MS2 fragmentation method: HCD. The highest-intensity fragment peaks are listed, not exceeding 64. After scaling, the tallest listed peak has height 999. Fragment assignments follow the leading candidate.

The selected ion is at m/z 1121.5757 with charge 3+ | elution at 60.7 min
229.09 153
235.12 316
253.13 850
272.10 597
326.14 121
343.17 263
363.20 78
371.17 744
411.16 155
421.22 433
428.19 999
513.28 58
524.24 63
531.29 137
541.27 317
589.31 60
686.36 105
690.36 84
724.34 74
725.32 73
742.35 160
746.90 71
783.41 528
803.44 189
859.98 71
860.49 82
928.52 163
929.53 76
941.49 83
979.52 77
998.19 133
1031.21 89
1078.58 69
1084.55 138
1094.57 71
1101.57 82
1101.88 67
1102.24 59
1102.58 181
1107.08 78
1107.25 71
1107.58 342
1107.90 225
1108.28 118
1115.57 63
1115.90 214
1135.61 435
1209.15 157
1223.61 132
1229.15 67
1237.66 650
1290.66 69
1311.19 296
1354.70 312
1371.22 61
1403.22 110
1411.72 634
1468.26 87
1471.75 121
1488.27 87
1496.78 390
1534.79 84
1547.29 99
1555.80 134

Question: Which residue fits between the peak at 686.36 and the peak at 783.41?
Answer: Gap of 97.05 observed, consistent with residue mass 97.05 for proline (P).

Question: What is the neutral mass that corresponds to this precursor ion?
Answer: The neutral mass is 3361.705 Da, from (m/z − 1.00728) × 3.

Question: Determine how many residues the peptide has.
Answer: 33 residues.

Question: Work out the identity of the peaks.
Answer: y(2)-H2O 235.12; y(2) 253.13; b(3) 272.10; a(4) 343.17; int(PPPA) 363.20; b(4) 371.17; b(5)-NH3 411.16; y(4) 421.22; b(5) 428.19; a(6) 513.28; b(6)-NH3 524.24; int(PPPAPA) 531.29; b(6) 541.27; y(6) 589.31; y(7) 686.36; y(13)++ 690.36; b(8)-H2O 724.34; b(8)-NH3 725.32; b(8) 742.35; y(14)++ 746.90; y(8) 783.41; y(15)++ 803.44; y(16)++ 859.98; y(16)++ M+1 860.49; y(17)++ 928.52; y(30)+++ 1031.21; y(20)++ 1078.58; precursor-H2O+++ 1115.57; precursor-NH3+++ 1115.90; y(22)++ 1135.61; y(23)++ 1209.15; y(12) 1223.61; y(24)-NH3++ 1229.15; y(24)++ 1237.66; b(25)++ 1290.66; y(25)++ 1311.19; y(26)++ 1354.70; y(27)-NH3++ 1403.22; y(27)++ 1411.72; y(28)++ 1468.26; b(29)++ 1471.75; y(29)-NH3++ 1488.27; y(29)++ 1496.78; b(31)-NH3++ 1547.29; b(31)++ 1555.80

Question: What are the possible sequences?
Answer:
1. (carb)-GGNVGINSFGFGGSNVHIILRPNTQPPPAPAPH 99%